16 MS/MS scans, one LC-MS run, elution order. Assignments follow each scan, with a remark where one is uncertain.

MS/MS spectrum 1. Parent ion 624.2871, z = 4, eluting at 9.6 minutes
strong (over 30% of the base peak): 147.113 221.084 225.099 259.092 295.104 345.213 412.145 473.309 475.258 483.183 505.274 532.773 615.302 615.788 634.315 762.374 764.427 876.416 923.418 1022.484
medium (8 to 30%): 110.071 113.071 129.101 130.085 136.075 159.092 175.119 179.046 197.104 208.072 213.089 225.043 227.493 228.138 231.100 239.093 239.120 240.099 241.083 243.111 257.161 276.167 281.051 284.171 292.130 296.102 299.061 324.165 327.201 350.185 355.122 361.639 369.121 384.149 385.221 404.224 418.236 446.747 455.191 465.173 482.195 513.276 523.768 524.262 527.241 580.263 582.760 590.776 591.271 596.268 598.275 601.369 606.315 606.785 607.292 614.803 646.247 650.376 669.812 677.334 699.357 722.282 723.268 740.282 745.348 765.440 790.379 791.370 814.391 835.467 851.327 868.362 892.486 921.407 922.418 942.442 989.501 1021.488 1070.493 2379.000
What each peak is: immonium H (110.071) | y1-H2O (129.101) | y1-NH3 (130.085) | y1 (147.113) | immonium W (159.092) | b2-NH3 (213.089) | b4-NH3(2+) (240.099) | y2 (284.171) | y5(2+) (350.185) | b6-H2O(2+) (361.639) | y3 (385.221) | b8-H2O(2+) (483.183) | y4 (513.276) | y8-NH3(2+) (527.241) | y9-H2O(2+) (590.776) | y9-NH3(2+) (591.271) | y5 (699.357) | b6-H2O (722.282) | b6-NH3 (723.268) | b6 (740.282) | y6 (814.391) | b7-NH3 (851.327) | y7 (942.442) | y8 (1070.493)
Peptide: QTHEEDQN(+0.98)RRQQQDWQTHK via the M+1 peak
ID confidence: doubtful
Lower-ranked matches: QTHEEDQNRRQ(+0.98)QQDWQTHK via the M+1 peak, doubtful; QTHEEDQNRRQQ(+0.98)QDWQTHK via the M+1 peak, doubtful; QTHEEDQ(+0.98)NRRQQQDWQTHK via the M+1 peak, doubtful
Measured neutral mass: 2493.119 Da (M+1 peak)

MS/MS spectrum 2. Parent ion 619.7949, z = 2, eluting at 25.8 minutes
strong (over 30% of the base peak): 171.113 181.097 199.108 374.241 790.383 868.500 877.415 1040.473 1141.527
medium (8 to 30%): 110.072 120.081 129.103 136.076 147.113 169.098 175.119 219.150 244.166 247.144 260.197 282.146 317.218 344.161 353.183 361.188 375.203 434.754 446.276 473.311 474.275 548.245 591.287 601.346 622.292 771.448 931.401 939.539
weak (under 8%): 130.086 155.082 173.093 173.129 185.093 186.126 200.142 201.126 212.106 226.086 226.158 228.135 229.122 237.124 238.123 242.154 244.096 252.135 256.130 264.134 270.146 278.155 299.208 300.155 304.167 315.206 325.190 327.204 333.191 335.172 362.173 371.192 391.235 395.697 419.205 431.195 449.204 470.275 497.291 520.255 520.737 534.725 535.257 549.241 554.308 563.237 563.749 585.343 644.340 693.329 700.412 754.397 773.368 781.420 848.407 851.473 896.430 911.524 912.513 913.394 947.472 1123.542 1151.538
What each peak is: immonium Y (136.076) | a2 (171.113) | y1 (175.119) | b2-H2O (181.097) | b2 (199.108) | int. SPA (256.130) | b3-H2O (344.161) | b3 (362.173) | y7(2+) (395.697) | b4-H2O (431.195) | b4 (449.204) | y9(2+) (520.737) | y4 (535.257) | y5 (622.292) | y6 (693.329) | y7-NH3 (773.368) | y7 (790.383) | y8 (877.415) | y9 (1040.473) | y10 (1141.527)
Peptide: PTYSPASWSSR
ID confidence: confident
Molecular formula: C55H79N15O18 | Monoisotopic mass: 1237.5728 Da | Mass error: +2.0 ppm | Matched intensity: 37% | Backbone bonds with an ion: 8 of 10 | Measured neutral mass: 1237.575 Da

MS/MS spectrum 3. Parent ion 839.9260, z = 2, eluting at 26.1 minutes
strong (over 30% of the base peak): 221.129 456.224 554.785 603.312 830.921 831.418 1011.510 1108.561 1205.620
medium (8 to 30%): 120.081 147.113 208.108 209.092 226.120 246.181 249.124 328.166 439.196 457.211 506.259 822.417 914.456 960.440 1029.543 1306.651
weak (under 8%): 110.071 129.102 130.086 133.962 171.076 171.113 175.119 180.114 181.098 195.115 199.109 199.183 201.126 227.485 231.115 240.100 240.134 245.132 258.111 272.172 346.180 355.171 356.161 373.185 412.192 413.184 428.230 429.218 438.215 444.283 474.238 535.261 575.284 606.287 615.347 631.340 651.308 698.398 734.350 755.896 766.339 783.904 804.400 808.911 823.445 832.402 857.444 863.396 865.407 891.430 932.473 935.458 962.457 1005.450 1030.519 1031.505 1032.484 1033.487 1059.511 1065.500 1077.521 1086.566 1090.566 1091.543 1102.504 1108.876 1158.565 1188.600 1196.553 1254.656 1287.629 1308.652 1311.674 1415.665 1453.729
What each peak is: immonium F (120.081) | y1-H2O (129.102) | y1-NH3 (130.086) | y1 (147.113) | int. TP-CO (171.113) | int. TP-H2O (181.098) | int. PP (195.115) | int. TP (199.109) | b2-H2O (208.108) | b2-NH3 (209.092) | int. FT-CO (221.129) | b2 (226.120) | y2 (246.181) | int. FT (249.124) | b3-H2O (355.171) | b3-NH3 (356.161) | b3 (373.185) | y7(2+) (429.218) | b4-H2O (456.224) | b4-NH3 (457.211) | b4 (474.238) | y9(2+) (506.259) | y10(2+) (554.785) | int. PPPGPE (575.284) | y11(2+) (603.312) | int. PPGPEQ (606.287) | y5 (631.340) | b6-NH3 (651.308) | b8-H2O (804.400) | b8 (822.417) | prec-H2O(2+) (830.921) | prec-NH3(2+) (831.418) | y7 (857.444) | y8 (914.456) | y9 (1011.510) | y10-H2O (1090.566) | y10-NH3 (1091.543) | y10 (1108.561) | b11-H2O (1158.565) | y11-NH3 (1188.600) | y11 (1205.620) | y12 (1306.651) | b13-H2O (1415.665) | y13 (1453.729)
Peptide: QPFTPPPGPEQQQ(+0.98)VK
ID confidence: tentative
Lower-ranked matches: QPFTPPPGPEQQ(+0.98)QVK, doubtful; QPFTPPPGPEQ(+0.98)QQVK, doubtful
Measured neutral mass: 1677.837 Da

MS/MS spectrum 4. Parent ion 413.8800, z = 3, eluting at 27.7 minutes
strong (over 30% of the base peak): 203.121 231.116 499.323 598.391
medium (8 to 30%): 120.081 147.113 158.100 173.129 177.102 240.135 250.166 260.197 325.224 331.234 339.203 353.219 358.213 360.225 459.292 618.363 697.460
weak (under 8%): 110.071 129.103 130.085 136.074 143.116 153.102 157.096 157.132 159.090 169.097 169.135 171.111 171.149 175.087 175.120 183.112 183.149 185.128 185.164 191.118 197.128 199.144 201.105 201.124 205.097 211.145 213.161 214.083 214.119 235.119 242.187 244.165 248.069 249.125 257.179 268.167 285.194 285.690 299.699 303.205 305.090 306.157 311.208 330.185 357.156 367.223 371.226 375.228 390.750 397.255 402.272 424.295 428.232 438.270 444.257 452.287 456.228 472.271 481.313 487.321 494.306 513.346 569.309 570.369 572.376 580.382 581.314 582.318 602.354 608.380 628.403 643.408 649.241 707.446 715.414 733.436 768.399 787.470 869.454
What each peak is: immonium F (120.081) | y1-H2O (129.103) | y1-NH3 (130.085) | y1 (147.113) | a2 (177.102) | b2 (205.097) | y3-H2O (285.194) | y3 (303.205) | y4 (360.225) | y5 (459.292) | y6 (572.376) | y7 (643.408) | b7-H2O (649.241) | y9 (787.470)
Peptide: GFSC(+57.02)GSAIVGGVK via the M+1 peak
ID confidence: fairly confident
Molecular formula: C53H87N15O17S | Monoisotopic mass: 1237.6125 Da | Matched intensity: 12% | Backbone bonds with an ion: 8 of 12 | Measured neutral mass: 1238.618 Da (M+1 peak)

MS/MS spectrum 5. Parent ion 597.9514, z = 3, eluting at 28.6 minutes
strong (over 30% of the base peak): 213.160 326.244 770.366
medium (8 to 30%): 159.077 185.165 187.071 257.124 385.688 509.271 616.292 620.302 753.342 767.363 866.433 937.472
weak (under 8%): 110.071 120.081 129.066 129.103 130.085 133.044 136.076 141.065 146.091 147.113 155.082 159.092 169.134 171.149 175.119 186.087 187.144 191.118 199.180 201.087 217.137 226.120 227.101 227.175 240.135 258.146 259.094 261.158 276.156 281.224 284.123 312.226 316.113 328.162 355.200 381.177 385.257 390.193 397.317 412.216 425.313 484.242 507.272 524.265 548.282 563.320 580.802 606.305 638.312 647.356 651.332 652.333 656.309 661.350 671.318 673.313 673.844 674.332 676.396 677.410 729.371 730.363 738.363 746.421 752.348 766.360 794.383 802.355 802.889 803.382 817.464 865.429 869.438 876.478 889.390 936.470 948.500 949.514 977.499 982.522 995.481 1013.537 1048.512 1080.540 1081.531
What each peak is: immonium H (110.071) | immonium F (120.081) | y1-H2O (129.103) | y1-NH3 (130.085) | y1 (147.113) | a2 (159.077) | immonium W (159.092) | b2 (187.071) | y2 (261.158) | b3 (316.113) | y9(2+) (507.272) | y10(2+) (580.802) | y6 (661.350) | y11(2+) (673.844) | y12(2+) (738.363) | y13(2+) (802.889) | y8 (876.478) | y9 (1013.537)
Peptide: DAEEWFHSKSAELNK via the M+1 peak
ID confidence: fairly confident
Molecular formula: C79H115N21O27 | Monoisotopic mass: 1789.8271 Da | Matched intensity: 15% | Backbone bonds with an ion: 9 of 14 | Measured neutral mass: 1790.832 Da (M+1 peak)

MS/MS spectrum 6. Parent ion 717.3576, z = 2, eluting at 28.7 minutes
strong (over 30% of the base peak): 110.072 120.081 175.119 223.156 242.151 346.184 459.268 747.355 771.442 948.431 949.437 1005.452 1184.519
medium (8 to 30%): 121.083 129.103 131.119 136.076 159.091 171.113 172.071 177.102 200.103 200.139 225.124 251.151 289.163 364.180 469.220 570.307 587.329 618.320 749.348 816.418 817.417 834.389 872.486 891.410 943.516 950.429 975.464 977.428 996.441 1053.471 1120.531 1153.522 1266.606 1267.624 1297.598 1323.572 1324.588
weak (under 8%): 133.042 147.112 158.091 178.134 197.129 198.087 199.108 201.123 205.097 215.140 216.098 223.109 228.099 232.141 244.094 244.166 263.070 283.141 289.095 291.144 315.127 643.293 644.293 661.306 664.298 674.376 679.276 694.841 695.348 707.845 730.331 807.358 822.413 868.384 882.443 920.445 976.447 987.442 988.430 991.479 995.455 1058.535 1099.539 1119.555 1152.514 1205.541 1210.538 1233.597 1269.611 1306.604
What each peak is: y1-NH3 (158.091) | y1 (175.119) | b2 (200.103) | y5 (679.276) | prec-H2O(2+) (707.845) | y6 (807.358) | y7 (920.445) | y8 (991.479) | y9 (1120.531) | y10 (1233.597)
Peptide: AQLEALKEEMDR via the M+1 peak
ID confidence: leaning
Measured neutral mass: 1432.701 Da (M+1 peak)

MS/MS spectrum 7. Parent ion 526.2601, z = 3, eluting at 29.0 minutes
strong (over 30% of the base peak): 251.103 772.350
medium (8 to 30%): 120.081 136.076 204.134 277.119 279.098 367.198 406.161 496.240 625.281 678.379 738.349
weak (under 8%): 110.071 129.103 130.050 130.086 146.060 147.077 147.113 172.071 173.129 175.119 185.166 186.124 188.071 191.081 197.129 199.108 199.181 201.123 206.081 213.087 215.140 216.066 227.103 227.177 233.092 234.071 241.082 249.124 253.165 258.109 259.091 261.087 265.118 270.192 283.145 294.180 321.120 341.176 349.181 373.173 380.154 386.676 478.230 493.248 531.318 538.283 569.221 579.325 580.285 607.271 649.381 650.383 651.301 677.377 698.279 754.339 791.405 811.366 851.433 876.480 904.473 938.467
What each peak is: immonium F (120.081) | y1 (175.119) | b2-H2O (241.082) | b2 (259.091) | y9(2+) (538.283) | y4 (579.325) | y6 (791.405) | y7 (904.473)
Peptide: EEEIGNLPDKEFR via the M+1 peak
ID confidence: tentative
Measured neutral mass: 1575.758 Da (M+1 peak)

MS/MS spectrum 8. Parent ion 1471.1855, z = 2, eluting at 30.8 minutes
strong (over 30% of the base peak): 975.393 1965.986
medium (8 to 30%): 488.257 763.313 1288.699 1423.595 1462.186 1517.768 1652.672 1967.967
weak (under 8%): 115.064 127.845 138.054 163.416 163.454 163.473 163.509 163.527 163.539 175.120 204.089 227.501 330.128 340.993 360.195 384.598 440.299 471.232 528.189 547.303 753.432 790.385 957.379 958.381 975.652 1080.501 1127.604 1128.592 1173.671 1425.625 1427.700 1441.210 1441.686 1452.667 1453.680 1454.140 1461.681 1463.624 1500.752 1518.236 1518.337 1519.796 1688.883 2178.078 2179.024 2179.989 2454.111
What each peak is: y1 (175.120) | y3 (360.195) | b4 (440.299) | y4-NH3 (471.232) | y4 (488.257) | b7 (753.432) | y6 (763.313) | y8-H2O (957.379) | y8-NH3 (958.381) | y8 (975.393) | b20-H2O(2+) (1080.501) | b11 (1173.671) | b12 (1288.699) | y12 (1423.595) | prec-H2O(2+) (1461.681) | prec-NH3(2+) (1462.186) | b14-NH3 (1500.752) | b14 (1517.768) | y14 (1652.672) | b18 (1965.986) | b20 (2178.078)
Peptide: ALVRPSEHAIVDNDGLYDPDC(+57.02)DQQGR via the M+1 peak
ID confidence: fairly confident
Molecular formula: C122H190N38O45S | Monoisotopic mass: 2939.3468 Da | Matched intensity: 75% | Backbone bonds with an ion: 10 of 25 | Measured neutral mass: 2940.356 Da (M+1 peak)

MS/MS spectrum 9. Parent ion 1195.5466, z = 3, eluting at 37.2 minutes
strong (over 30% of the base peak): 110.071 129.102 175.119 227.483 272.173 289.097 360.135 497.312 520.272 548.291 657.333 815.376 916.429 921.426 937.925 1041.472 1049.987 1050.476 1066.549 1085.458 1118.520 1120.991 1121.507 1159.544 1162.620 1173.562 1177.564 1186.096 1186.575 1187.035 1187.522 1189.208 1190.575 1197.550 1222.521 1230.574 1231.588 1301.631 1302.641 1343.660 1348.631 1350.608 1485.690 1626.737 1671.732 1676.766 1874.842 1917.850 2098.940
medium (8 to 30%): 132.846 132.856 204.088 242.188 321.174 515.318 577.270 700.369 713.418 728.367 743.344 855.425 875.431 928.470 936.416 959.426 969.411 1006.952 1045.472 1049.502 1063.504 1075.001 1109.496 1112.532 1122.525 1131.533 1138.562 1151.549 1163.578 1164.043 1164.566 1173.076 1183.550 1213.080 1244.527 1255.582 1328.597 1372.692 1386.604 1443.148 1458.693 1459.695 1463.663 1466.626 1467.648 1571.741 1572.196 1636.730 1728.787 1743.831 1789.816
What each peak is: immonium H (110.071) | y1-H2O (129.102) | b2 (242.188) | y3 (321.174) | y5 (520.272) | y6 (657.333) | y7 (728.367) | b13(2+) (743.344) | b7 (815.376) | b8 (928.470) | b18(2+) (1006.952) | y20-NH3(2+) (1041.472) | y10 (1045.472) | y20(2+) (1049.987) | y21-H2O(2+) (1109.496) | y21(2+) (1118.520) | b20(2+) (1120.991) | y11 (1159.544) | prec-H2O(3+) (1189.208) | b10 (1190.575) | y23(2+) (1197.550) | y12 (1230.574) | y12 iso1 (1231.588) | y25(2+) (1328.597) | y13 (1343.660) | b12 (1348.631) | y14 (1458.693) | y14 iso1 (1459.695) | b13-H2O (1467.648) | b13 (1485.690) | y15 (1571.741) | y31(2+) (1671.732) | y17 (1743.831) | y20 (2098.940)
Peptide: KLAEEEDLFDSAHPEEGDLDLANESTAHAQSSK via the M+1 peak
ID confidence: confident
Molecular formula: C150H231N41O61 | Monoisotopic mass: 3582.6234 Da | Matched intensity: 36% | Backbone bonds with an ion: 17 of 32 | Measured neutral mass: 3583.618 Da (M+1 peak)

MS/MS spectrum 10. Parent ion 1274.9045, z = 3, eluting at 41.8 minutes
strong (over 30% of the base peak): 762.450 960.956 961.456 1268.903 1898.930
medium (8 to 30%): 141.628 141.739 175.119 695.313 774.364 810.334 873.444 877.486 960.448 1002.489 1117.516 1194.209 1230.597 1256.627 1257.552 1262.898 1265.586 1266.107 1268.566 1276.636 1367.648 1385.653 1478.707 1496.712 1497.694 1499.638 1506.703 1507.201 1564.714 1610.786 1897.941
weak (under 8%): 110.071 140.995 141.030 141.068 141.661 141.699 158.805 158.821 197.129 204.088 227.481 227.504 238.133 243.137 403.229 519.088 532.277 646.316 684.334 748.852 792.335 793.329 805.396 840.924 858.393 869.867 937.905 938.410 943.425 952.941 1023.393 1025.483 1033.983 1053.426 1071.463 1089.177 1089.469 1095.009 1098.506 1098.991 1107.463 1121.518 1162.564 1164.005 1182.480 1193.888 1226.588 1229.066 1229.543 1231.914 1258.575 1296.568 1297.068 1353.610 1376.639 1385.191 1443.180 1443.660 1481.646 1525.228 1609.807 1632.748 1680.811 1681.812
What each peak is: immonium H (110.071) | y1 (175.119) | b2 (243.137) | y3 (403.229) | y4 (532.277) | y5 (646.316) | y11(2+) (684.334) | b6 (695.313) | y12(2+) (748.852) | y6 (774.364) | b7-H2O (792.335) | y13(2+) (805.396) | b7 (810.334) | y14(2+) (840.924) | b16-H2O(2+) (869.867) | y7 (873.444) | b9 (938.410) | y16-H2O(2+) (960.956) | y16-NH3(2+) (961.456) | y8 (1002.489) | y17-NH3(2+) (1025.483) | y17(2+) (1033.983) | b10 (1053.426) | y18(2+) (1098.506) | b20(2+) (1107.463) | y9 (1117.516) | y19(2+) (1162.564) | b21(2+) (1164.005) | b11 (1182.480) | y10 (1230.597) | prec-H2O(3+) (1268.903) | b23(2+) (1297.068) | b24(2+) (1353.610) | y11 (1367.648) | y23-H2O(2+) (1376.639) | y23(2+) (1385.653) | y12-H2O (1478.707) | y12 (1496.712) | y26(2+) (1507.201) | y27(2+) (1564.714) | y13 (1609.807) | y14 (1680.811) | y14 iso1 (1681.812)
Peptide: ELNSNHDGADETSEKEQQ(+0.98)EAIEHIDEVQNEIDR
ID confidence: tentative
Lower-ranked matches: ELNSNHDGADETSEKEQ(+0.98)QEAIEHIDEVQNEIDR, tentative
Measured neutral mass: 3821.692 Da

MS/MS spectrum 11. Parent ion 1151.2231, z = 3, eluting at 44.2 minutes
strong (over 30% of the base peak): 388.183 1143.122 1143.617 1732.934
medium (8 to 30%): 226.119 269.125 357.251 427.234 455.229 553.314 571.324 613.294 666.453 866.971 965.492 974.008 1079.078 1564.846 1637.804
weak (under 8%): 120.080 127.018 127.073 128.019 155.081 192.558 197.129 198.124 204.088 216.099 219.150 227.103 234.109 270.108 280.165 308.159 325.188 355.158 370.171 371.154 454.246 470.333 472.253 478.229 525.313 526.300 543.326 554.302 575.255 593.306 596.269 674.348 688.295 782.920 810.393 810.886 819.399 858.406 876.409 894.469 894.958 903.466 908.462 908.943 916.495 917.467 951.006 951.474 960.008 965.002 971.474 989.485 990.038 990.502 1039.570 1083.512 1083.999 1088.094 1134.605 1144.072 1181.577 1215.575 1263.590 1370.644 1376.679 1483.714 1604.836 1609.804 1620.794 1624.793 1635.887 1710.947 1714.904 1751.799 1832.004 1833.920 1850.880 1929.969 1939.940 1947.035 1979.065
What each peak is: y2-H2O (216.099) | y2 (234.109) | y4-H2O (370.171) | y4-NH3 (371.154) | y4 (388.183) | y6-NH3 (596.269) | y6 (613.294) | b8-H2O (858.406) | b8 (876.409) | b9-H2O (971.474) | b9 (989.485) | y18(2+) (990.502) | b19(2+) (1083.512) | b21(2+) (1181.577) | b11 (1215.575) | b24(2+) (1370.644) | y27-H2O(2+) (1483.714) | b29(2+) (1609.804) | b17 (1939.940)
Peptide: IPEQGYSTLPEPC(+57.02)PVRDPEPVYTNVPQPGNT
ID confidence: fairly confident
Molecular formula: C152H231N39O51S | Monoisotopic mass: 3450.6402 Da | Mass error: +2.1 ppm | Matched intensity: 15% | Backbone bonds with an ion: 11 of 30 | Measured neutral mass: 3450.647 Da

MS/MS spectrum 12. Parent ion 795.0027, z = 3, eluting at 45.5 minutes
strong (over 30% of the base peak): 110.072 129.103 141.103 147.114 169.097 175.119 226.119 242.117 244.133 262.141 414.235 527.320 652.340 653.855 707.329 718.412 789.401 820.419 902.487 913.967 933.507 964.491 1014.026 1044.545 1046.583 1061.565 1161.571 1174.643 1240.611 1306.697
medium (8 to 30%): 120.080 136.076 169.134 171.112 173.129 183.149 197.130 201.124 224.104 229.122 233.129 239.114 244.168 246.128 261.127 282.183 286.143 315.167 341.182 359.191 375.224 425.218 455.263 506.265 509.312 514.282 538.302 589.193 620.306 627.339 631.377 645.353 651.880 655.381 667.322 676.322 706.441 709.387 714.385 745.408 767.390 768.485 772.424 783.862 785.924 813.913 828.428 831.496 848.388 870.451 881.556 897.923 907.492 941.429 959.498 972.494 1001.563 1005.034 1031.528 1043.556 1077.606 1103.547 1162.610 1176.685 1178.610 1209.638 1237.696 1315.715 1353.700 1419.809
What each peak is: immonium H (110.072) | immonium Y (136.076) | y1 (175.119) | y3 (425.218) | y4 (538.302) | b5 (589.193) | y5 (652.340) | y12(2+) (783.862) | y6 (789.401) | y13(2+) (848.388) | y14(2+) (897.923) | y7 (902.487) | y15(2+) (941.429) | y8 (1001.563) | y9 (1161.571)
Peptide: C(+39.99)DDKSVENC(+57.02)MC(+57.02)VLHNLSYR
ID confidence: doubtful
Measured neutral mass: 2381.986 Da

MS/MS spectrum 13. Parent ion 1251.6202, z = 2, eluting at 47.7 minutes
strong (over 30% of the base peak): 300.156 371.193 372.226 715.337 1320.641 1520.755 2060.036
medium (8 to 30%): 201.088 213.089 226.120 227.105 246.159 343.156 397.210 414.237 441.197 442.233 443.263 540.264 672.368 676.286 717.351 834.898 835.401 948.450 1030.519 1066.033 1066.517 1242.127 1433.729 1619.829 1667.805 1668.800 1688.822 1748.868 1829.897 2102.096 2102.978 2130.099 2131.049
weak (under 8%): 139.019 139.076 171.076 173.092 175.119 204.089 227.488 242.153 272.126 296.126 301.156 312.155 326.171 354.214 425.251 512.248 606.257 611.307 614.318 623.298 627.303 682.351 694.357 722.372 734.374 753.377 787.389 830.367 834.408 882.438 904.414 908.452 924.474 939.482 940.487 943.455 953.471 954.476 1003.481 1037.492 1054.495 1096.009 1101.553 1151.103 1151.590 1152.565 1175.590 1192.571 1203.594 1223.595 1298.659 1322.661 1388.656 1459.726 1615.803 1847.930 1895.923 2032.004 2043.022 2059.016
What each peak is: a2 (173.092) | b2 (201.088) | int. APG (226.120) | int. VAA (242.153) | b3 (300.156) | int. PDV (312.155) | y4-H2O (354.214) | b4 (371.193) | y4 (372.226) | a5 (414.237) | b5 (442.233) | y5 (443.263) | int. PSVEVD (627.303) | b8 (753.377) | y23(2+) (1151.590) | y20-H2O (2043.022) | b21 (2131.049)
Peptide: AEVAAPDVEVSLPSVEVDTLAPGAK + a potassium ion in place of a proton (+37.956 Da) (site open)
ID confidence: tentative
Measured neutral mass: 2501.226 Da

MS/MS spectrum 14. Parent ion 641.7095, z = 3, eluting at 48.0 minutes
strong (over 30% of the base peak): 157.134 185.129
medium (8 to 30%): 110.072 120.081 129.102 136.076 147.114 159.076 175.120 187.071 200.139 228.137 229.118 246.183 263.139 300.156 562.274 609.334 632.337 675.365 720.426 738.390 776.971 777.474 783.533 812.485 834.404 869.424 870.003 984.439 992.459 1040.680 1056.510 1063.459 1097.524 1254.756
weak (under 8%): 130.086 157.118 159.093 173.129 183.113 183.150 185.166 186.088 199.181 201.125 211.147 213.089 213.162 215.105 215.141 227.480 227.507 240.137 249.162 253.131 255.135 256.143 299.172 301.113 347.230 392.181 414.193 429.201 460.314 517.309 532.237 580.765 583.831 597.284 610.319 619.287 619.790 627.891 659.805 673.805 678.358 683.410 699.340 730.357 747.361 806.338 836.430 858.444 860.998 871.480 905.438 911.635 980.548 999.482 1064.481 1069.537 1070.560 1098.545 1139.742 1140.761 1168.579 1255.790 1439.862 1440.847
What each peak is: y1-H2O (129.102) | y1-NH3 (130.086) | y1 (147.114) | a2 (157.134) | b2 (185.129) | y2 (246.183) | int. LGQ (299.172) | b3 (300.156) | int. GQD (301.113) | y3 (347.230) | y4 (460.314) | b11-NH3(2+) (562.274) | b12-H2O(2+) (610.319) | y11(2+) (627.891) | y12-NH3(2+) (683.410) | y13(2+) (720.426) | y14(2+) (776.971) | y14(2+) iso1 (777.474) | y7 (783.533) | y15(2+) (812.485) | y16-H2O(2+) (860.998) | y16(2+) (870.003) | y8 (911.635) | y9 (1040.680) | y10 (1139.742) | y11 (1254.756) | y13 (1439.862)
Peptide: ALN(+0.98)ALGQDVEKPLILTVK
ID confidence: confident
Molecular formula: C87H151N21O27 | Monoisotopic mass: 1922.1088 Da | Mass error: -1.1 ppm | Matched intensity: 44% | Backbone bonds with an ion: 13 of 17 | Measured neutral mass: 1922.107 Da

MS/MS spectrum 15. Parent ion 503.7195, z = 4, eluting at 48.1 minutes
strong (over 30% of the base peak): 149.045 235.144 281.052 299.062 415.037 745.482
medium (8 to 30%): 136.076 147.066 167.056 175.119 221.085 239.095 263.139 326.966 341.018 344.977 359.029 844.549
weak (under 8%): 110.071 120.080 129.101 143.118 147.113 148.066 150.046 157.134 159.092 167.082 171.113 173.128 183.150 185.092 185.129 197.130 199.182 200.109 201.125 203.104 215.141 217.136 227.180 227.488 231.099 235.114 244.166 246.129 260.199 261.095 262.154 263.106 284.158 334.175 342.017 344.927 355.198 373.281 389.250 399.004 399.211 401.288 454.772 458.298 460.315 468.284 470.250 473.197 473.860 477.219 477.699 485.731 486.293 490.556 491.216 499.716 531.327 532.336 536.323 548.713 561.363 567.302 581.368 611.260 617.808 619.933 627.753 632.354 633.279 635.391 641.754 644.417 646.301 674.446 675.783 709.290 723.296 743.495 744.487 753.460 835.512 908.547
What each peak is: immonium H (110.071) | immonium F (120.080) | immonium Y (136.076) | immonium W (159.092) | y1 (175.119) | y3(2+) (200.109) | y2 (262.154) | y5(2+) (284.158) | y3 (399.211) | y4 (470.250) | b9(2+) (548.713) | y5 (567.302) | y14(3+) (619.933) | b10(2+) (641.754)
Peptide: GPSWDPFRDWYPAHSR plus a calcium ion in place of two protons (+37.947 Da), site not determined
ID confidence: tentative
Measured neutral mass: 2010.849 Da

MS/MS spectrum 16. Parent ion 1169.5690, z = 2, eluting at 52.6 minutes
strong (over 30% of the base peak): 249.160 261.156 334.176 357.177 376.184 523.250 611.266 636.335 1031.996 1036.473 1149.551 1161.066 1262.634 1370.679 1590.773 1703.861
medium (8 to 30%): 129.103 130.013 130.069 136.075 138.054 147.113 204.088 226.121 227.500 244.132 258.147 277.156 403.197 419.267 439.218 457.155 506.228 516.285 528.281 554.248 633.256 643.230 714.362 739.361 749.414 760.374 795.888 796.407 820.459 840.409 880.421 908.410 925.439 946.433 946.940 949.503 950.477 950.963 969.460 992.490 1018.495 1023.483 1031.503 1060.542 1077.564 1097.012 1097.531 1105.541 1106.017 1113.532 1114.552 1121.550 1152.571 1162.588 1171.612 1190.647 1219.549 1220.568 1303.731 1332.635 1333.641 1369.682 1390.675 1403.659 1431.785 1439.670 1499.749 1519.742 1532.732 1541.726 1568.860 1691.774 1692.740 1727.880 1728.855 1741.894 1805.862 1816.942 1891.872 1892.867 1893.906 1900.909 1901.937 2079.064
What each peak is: y1-H2O (129.103) | immonium Y (136.075) | y1 (147.113) | a2 (249.160) | y2-H2O (258.147) | b2 (277.156) | b3 (334.176) | y3 (439.218) | b5-H2O (516.285) | y4 (554.248) | y5 (611.266) | y6 (739.361) | y7 (840.409) | y16(2+) (946.433) | b17(2+) (950.477) | y8 (969.460) | b18-NH3(2+) (1023.483) | y18(2+) (1031.503) | b18(2+) (1031.996) | prec-NH3(2+) (1161.066) | y10 (1219.549) | y11 (1332.635) | y11 iso1 (1333.641) | b12 (1369.682) | b12 iso1 (1370.679) | y12 (1403.659) | y14 (1691.774) | b15 (1727.880) | y16 (1891.872)
Peptide: LYGISLC(+57.02)QAILDETKGDYEK with a sodium ion in place of a proton (+21.982 Da) (unlocalised)
ID confidence: fairly confident
Measured neutral mass: 2337.123 Da

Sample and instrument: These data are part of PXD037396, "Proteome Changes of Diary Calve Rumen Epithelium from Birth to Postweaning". Taxon: Bos taurus. The digesting enzyme was trypsin. Precursors were fragmented using HCD; instrument: Q Exactive HF.